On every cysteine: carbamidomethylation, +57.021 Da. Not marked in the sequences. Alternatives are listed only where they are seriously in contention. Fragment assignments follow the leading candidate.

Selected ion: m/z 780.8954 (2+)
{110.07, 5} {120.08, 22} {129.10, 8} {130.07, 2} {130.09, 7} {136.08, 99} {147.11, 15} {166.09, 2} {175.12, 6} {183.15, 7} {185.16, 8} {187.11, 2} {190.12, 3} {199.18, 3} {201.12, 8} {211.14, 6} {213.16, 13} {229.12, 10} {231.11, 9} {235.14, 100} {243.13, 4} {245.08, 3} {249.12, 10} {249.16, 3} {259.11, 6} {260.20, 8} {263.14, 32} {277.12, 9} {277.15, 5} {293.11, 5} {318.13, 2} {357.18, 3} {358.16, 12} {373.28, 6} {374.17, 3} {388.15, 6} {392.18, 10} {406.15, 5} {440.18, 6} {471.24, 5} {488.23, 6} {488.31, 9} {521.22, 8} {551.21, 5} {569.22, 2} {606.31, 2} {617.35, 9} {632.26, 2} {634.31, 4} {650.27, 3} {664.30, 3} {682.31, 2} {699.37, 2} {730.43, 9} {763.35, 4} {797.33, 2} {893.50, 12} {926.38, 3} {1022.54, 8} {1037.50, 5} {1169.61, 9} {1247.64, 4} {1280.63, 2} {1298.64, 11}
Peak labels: 120.08 (imm. F), 129.10 (y1-18), 130.09 (y1-17), 136.08 (imm. Y), 147.11 (y1), 201.12 (internal VE-28), 229.12 (internal VE), 235.14 (a2), 243.13 (internal LE), 245.08 (internal ED), 249.12 (internal EF-28), 249.16 (internal YL-28), 259.11 (internal EF-18), 260.20 (y2), 263.14 (b2), 277.12 (internal EF), 277.15 (internal YL), 293.11 (internal EY), 358.16 (internal LED), 373.28 (y3), 374.17 (b3-18), 392.18 (b3), 440.18 (internal FEY), 471.24 (internal LEDL), 488.31 (y4), 521.22 (internal YLED), 569.22 (internal EFEY), 617.35 (y5), 730.43 (y6), 893.50 (y7), 1022.54 (y8), 1169.61 (y9), 1280.63 (y10-18), 1298.64 (y10)
Call: YVEFEYLEDLIK 0.99
Modifications: none
Calculated mass: 1559.7759 Da
Error: +0.2 ppm
Intensity explained: 78%
Cleavages seen: 10 of 11
Cleavage: one end was not made by the enzyme

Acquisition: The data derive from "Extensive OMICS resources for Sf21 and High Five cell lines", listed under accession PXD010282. Species listed for the study: Spodoptera frugiperda and Trichoplusia ni. Sample details: strain: Sf21; material: cells; extract: tryptic peptides, high pH reversed-phase prefractionated; method: MaxQuant Andromeda peak list, HCD FTMS. The enzyme used for digestion was trypsin. Multiply charged fragments may be listed at their singly charged m/z, since the data were charge-deconvoluted.